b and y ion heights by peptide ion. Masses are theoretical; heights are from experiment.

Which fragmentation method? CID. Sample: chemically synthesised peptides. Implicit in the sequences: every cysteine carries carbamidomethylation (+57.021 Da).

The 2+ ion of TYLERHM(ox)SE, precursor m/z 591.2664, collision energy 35
mz[459.211]=100(y7²⁺) mz[917.415]=79(y7) mz[474.224]=69(b7²⁺) mz[804.331]=55(y6)
mz[265.118]=45(b2) mz[517.740]=38(b8²⁺) mz[400.706]=34(b6²⁺) mz[800.405]=34(b6)
mz[519.187]=28(y4) mz[382.128]=24(y3) mz[675.288]=24(y5) mz[235.092]=21(y2)
mz[663.346]=21(b5) mz[540.743]=14(y8²⁺) mz[947.440]=14(b7) mz[378.202]=10(b3)
mz[507.245]=10(b4) mz[338.148]=7(y5²⁺)

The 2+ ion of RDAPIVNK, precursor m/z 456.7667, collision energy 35
mz[652.378]=100(b6) mz[553.309]=56(b5) mz[261.156]=35(y2) mz[766.421]=33(b7)
mz[360.224]=13(y3) mz[272.135]=11(b2) mz[343.172]=9(b3) mz[147.113]=8(y1)
mz[641.398]=7(y6) mz[440.225]=4(b4) mz[378.716]=3(y7²⁺) mz[570.361]=3(y5)
mz[756.425]=3(y7) mz[383.714]=2(b7²⁺) mz[220.616]=1(b4²⁺)

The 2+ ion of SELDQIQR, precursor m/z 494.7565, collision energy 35
mz[772.431]=100(y6) mz[659.347]=67(y5) mz[217.082]=59(b2) mz[386.719]=46(y6²⁺)
mz[303.178]=32(y2) mz[416.262]=22(y3) mz[544.320]=20(y4) mz[330.166]=19(b3)
mz[814.394]=17(b7) mz[175.119]=15(y1) mz[686.336]=15(b6) mz[445.193]=13(b4)
mz[573.251]=10(b5) mz[451.241]=3(y7²⁺)

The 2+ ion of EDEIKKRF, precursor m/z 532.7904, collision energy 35
mz[450.282]=100(y3) mz[410.756]=53(y6²⁺) mz[578.377]=41(y4) mz[468.269]=29(y7²⁺)
mz[346.234]=24(y5²⁺) mz[691.461]=24(y5) mz[322.187]=18(y2) mz[374.119]=18(b3)
mz[487.203]=12(b4)

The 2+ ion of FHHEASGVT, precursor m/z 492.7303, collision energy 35
mz[433.201]=100(b8²⁺) mz[419.196]=10(y8²⁺) mz[865.395]=8(b8) mz[434.225]=4(y5)
mz[383.667]=2(b7²⁺) mz[622.273]=2(b5) mz[766.327]=2(b7) mz[363.187]=1(y4)
mz[709.305]=1(b6)

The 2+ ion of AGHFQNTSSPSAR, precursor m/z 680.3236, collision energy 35
mz[616.294]=100(y11²⁺) mz[947.454]=51(y9) mz[1094.522]=45(y10) mz[819.396]=32(y8)
mz[644.805]=30(y12²⁺) mz[705.353]=26(y7) mz[413.193]=22(b4) mz[430.241]=22(y4)
mz[930.406]=22(b9) mz[266.125]=21(b3) mz[517.273]=18(y5) mz[655.295]=18(b6)
mz[1027.459]=14(b10) mz[541.252]=13(b5) mz[604.305]=10(y6) mz[843.374]=10(b8)
mz[557.749]=9(b11²⁺) mz[547.765]=4(y10²⁺) mz[756.342]=4(b7) mz[1185.528]=2(b12)
mz[246.156]=1(y2)

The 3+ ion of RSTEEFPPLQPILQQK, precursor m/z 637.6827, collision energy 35
mz[726.451]=100(y6) mz[593.299]=86(b10²⁺) mz[750.342]=55(b6) mz[581.353]=50(y10²⁺)
mz[363.729]=23(y6²⁺) mz[529.269]=22(b9²⁺) mz[854.509]=12(y7) mz[1185.590]=12(b10)
mz[472.727]=10(b8²⁺) mz[754.909]=10(b13²⁺) mz[424.201]=9(b7²⁺) mz[516.314]=9(y4)
mz[629.398]=9(y5) mz[698.367]=8(b12²⁺) mz[1057.531]=8(b9) mz[427.758]=7(y7²⁺)
mz[882.968]=7(b15²⁺) mz[1064.646]=7(y9) mz[603.273]=6(b5) mz[654.887]=4(y11²⁺)
mz[818.938]=4(b14²⁺) mz[403.230]=3(y3) mz[847.394]=3(b7) mz[375.674]=2(b6²⁺)
mz[474.231]=2(b4) mz[532.827]=2(y9²⁺) mz[834.454]=2(y14²⁺) mz[967.594]=1(y8)

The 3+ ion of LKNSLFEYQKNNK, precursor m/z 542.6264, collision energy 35
mz[692.846]=100(y11²⁺) mz[635.825]=21(y10²⁺) mz[756.894]=11(y12²⁺) mz[503.294]=7(y4)
mz[535.767]=7(y8²⁺) mz[397.711]=6(y6²⁺) mz[592.309]=6(y9²⁺) mz[683.362]=6(b11²⁺)
mz[498.263]=5(b8²⁺) mz[740.383]=5(b12²⁺) mz[242.186]=4(b2) mz[626.340]=4(b10²⁺)
mz[375.199]=3(y3) mz[462.233]=3(y7²⁺) mz[562.293]=3(b9²⁺) mz[631.352]=3(y5)
mz[794.416]=3(y6) mz[356.229]=2(b3) mz[556.345]=2(b5) mz[703.414]=2(b6)
mz[832.456]=2(b7) mz[261.156]=1(y2) mz[923.458]=1(y7) mz[1070.526]=1(y8)

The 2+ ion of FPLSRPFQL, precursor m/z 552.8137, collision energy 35
mz[479.279]=100(y8²⁺) mz[487.266]=45(b8²⁺) mz[860.499]=41(y7) mz[747.415]=28(y6)
mz[601.346]=21(b5) mz[504.282]=14(y4) mz[245.128]=13(b2) mz[358.213]=7(b3)
mz[660.383]=6(y5) mz[845.467]=6(b7) mz[430.753]=5(y7²⁺) mz[957.552]=5(y8)
mz[445.245]=3(b4) mz[260.160]=2(y2) mz[698.398]=2(b6) mz[973.525]=2(b8)
mz[423.237]=1(b7²⁺)

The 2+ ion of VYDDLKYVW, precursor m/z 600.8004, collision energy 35
mz[996.504]=100(b8) mz[938.462]=60(y7) mz[205.097]=26(y1) mz[263.139]=15(b2)
mz[498.755]=11(b8²⁺) mz[897.435]=10(b7) mz[823.435]=9(y6) mz[378.166]=6(b3)
mz[708.408]=6(y5) mz[734.372]=6(b6) mz[493.193]=5(b4) mz[304.166]=4(y2)
mz[606.277]=4(b5) mz[1101.525]=4(y8) mz[467.229]=3(y3) mz[551.266]=3(y8²⁺)

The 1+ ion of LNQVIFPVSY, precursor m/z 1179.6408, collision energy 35
mz[715.414]=100(b6) mz[612.303]=88(y5) mz[998.567]=68(b9) mz[911.535]=67(b8)
mz[465.234]=39(y4) mz[568.345]=30(b5) mz[725.387]=18(y6) mz[455.261]=8(b4)
mz[952.514]=7(y8) mz[812.466]=6(b7) mz[824.455]=4(y7) mz[356.193]=2(b3)

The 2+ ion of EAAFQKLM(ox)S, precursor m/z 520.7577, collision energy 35
mz[468.236]=100(b8²⁺) mz[494.264]=98(y4) mz[622.323]=88(y5) mz[385.199]=45(y6²⁺)
mz[769.391]=38(y6) mz[840.428]=35(y7) mz[420.718]=30(y7²⁺) mz[419.193]=25(b4)
mz[253.085]=22(y2) mz[788.430]=20(b7) mz[456.236]=18(y8²⁺) mz[201.087]=10(b2)
mz[272.124]=10(b3) mz[366.169]=10(y3) mz[547.251]=10(b5)

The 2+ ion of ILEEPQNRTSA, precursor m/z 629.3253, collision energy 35
mz[773.390]=100(y7) mz[584.801]=43(b10²⁺) mz[902.433]=36(y8) mz[485.261]=32(b4)
mz[1031.475]=31(y9) mz[227.175]=30(b2) mz[516.241]=23(y9²⁺) mz[387.199]=20(y7²⁺)
mz[541.285]=16(b9²⁺) mz[572.783]=16(y10²⁺) mz[356.218]=14(b3) mz[548.279]=11(y5)
mz[434.236]=8(y4) mz[980.516]=6(b8) mz[710.372]=5(b6) mz[1081.564]=5(b9)
mz[490.762]=4(b8²⁺) mz[824.415]=4(b7) mz[676.337]=3(y6) mz[1144.559]=3(y10)
mz[278.135]=2(y3) mz[451.720]=2(y8²⁺) mz[582.313]=2(b5)

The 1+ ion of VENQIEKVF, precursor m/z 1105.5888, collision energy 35
mz[940.510]=100(b8) mz[713.346]=10(b6) mz[841.441]=10(b7) mz[584.304]=9(b5)
mz[877.478]=6(y7) mz[471.220]=4(b4) mz[522.292]=3(y4) mz[393.250]=1(y3)
mz[635.376]=1(y5)